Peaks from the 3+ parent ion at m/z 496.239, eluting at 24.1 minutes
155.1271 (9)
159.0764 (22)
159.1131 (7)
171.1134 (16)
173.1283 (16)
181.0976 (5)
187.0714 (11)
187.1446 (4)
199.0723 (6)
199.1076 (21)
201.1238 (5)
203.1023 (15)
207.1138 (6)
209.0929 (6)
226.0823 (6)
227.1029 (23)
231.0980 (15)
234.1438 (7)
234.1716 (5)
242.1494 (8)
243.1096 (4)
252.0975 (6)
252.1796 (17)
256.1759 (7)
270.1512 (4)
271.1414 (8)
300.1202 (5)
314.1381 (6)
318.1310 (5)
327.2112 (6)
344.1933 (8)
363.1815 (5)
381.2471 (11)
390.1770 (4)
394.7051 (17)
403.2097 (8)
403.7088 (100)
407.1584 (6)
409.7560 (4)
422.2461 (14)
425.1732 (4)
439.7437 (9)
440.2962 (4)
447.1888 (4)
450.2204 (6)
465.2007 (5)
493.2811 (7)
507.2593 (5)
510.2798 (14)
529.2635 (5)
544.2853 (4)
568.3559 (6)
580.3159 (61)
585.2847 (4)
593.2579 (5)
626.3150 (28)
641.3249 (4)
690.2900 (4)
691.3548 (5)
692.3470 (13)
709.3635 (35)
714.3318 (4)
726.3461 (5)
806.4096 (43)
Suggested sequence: TESFQNAQAGSNPK[+8.0142] (prob. 99%)
Calculated monoisotopic mass: 1485.6939 Da | Stretches of unproven order: T1-E2, N6-A7, Q8-A9, G10-N12
Assignments:
155.1271 (9) (y1)
159.0764 (22) (?)
159.1131 (7) (?)
171.1134 (16) (?)
173.1283 (16) (?)
181.0976 (5) (?)
187.0714 (11) (?)
187.1446 (4) (?)
199.0723 (6) (?)
199.1076 (21) (?)
201.1238 (5) (?)
203.1023 (15) (a2)
207.1138 (6) (?)
209.0929 (6) (?)
226.0823 (6) (?)
227.1029 (23) (?)
231.0980 (15) (b2)
234.1438 (7) (?)
234.1716 (5) (y2-H2O)
242.1494 (8) (?)
243.1096 (4) (?)
252.0975 (6) (?)
252.1796 (17) (y2)
256.1759 (7) (?)
270.1512 (4) (?)
271.1414 (8) (int. AQA)
300.1202 (5) (b3-H2O)
314.1381 (6) (?)
318.1310 (5) (b3)
327.2112 (6) (?)
344.1933 (8) (?)
363.1815 (5) (?)
381.2471 (11) (?)
390.1770 (4) (int. FQN)
394.7051 (17) (?)
403.2097 (8) (?)
403.7088 (100) (?)
407.1584 (6) (?)
409.7560 (4) (?)
422.2461 (14) (?)
425.1732 (4) (?)
439.7437 (9) (?)
440.2962 (4) (?)
447.1888 (4) (b4-H2O)
450.2204 (6) (?)
465.2007 (5) (b4)
493.2811 (7) (?)
507.2593 (5) (?)
510.2798 (14) (y5)
529.2635 (5) (?)
544.2853 (4) (?)
568.3559 (6) (?)
580.3159 (61) (?)
585.2847 (4) (y11²⁺)
593.2579 (5) (b5)
626.3150 (28) (?)
641.3249 (4) (?)
690.2900 (4) (?)
691.3548 (5) (y7-H2O)
692.3470 (13) (y7-NH3)
709.3635 (35) (y7)
714.3318 (4) (?)
726.3461 (5) (?)
806.4096 (43) (?)

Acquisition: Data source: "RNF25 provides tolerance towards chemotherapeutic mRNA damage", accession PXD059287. The sample derives from Homo sapiens. The sample: strain: HAP1; material: cells; dose: 5 µM; time: 4 hours; extract: diGly (ubiquitin remnant) peptide enrichment. Enzymatic digestion was performed using trypsin. Spectra were acquired by HCD fragmentation; the instrument was Q Exactive Plus.